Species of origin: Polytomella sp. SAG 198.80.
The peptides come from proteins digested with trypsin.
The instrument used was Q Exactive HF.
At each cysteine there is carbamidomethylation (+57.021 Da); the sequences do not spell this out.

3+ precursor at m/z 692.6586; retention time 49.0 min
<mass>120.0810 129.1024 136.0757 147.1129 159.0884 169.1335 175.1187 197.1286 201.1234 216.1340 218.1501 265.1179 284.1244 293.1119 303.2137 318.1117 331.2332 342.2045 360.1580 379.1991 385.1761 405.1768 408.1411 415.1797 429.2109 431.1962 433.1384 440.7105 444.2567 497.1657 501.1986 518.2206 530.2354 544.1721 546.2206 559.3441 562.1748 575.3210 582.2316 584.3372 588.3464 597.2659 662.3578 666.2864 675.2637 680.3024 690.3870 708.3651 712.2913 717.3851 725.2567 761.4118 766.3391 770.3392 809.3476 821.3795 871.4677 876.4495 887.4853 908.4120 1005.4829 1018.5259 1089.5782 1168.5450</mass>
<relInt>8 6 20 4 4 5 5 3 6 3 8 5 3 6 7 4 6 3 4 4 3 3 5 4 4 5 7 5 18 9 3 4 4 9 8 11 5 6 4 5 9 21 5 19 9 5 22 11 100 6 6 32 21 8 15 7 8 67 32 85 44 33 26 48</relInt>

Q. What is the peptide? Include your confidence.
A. SKYW(+31.99)DPVYEDAMDLIAK
ID confidence: 90%
Alternative assignments: none

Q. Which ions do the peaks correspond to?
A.
712.2913,b5
908.4120,b7
876.4495,y8
1168.5450,y10
1005.4829,y9
761.4118,y7
690.3870,y6
597.2659,b4
136.0757,immonium Y
809.3476,b6
559.3441,y5
497.1657,int(YW(+31.99)D)
218.1501,y2
433.1384,int(DAMD)
331.2332,y3
129.1024,y1-H2O
293.1119,int(YE)
201.1234,y2-NH3
265.1179,int(YE-CO)
169.1335,int(PV-CO)
408.1411,int(YED)
431.1962,int(AMDL)
318.1117,int(DAM)
147.1129,y1
360.1580,int(MDL)
379.1991,b3
405.1768,b6(2+)
342.2045,int(DLI)
216.1340,b2
197.1286,int(PV)

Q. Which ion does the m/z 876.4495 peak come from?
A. The peak at m/z 876.4495 comes from y8, that is, the last 8 residues (DAMDLIAK), charge 1+.

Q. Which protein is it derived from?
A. Citrate synthase (PPAR00522_LOCUS15355, A0A6U0X887, Polytomella parva), residues 194 to 210.

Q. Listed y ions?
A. y1, y2, y3, y5, y6, y7, y8, y9 and y10.